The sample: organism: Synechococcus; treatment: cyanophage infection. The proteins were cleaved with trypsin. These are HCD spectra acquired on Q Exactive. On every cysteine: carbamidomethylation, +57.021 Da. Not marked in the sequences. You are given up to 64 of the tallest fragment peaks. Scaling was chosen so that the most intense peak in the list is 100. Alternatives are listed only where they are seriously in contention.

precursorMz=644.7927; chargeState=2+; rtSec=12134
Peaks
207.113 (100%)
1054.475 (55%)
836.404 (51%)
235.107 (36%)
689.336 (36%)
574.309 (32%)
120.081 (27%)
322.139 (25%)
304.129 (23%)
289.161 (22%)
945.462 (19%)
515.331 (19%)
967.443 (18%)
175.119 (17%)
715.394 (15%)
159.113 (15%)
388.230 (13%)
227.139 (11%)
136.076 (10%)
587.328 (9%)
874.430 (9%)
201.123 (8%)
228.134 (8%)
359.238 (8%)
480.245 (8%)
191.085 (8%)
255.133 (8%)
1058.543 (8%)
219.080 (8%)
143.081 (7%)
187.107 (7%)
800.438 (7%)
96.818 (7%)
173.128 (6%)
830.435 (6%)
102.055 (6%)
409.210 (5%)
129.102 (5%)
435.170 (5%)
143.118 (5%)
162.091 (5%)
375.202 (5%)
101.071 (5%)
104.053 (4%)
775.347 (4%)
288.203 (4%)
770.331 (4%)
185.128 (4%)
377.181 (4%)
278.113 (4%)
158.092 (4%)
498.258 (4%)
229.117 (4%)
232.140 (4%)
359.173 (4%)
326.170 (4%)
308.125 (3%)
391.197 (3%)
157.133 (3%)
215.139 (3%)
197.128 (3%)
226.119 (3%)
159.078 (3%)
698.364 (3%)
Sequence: SFSMFDWVGGR (99%)
Molecular formula: C59H81N15O16S
Calculated monoisotopic mass: 1287.5706 Da
Precursor error: +0.2 ppm
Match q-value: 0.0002
Residues whose order the peaks leave open: S1-F2
Fragment matches:
m/z 175.119: y1
m/z 232.140: y2
m/z 289.161: y3
m/z 388.230: y4
m/z 574.309: y5
m/z 689.336: y6
m/z 836.404: y7
m/z 967.443: y8
m/z 1054.475: y9
m/z 235.107: b2
m/z 322.139: b3
m/z 158.092: y1-NH3
m/z 304.129: b3-H2O
m/z 435.170: b4-H2O
m/z 207.113: a2
m/z 191.085: int(SM-CO)
m/z 219.080: int(SM)
m/z 104.053: imm M
m/z 120.081: imm F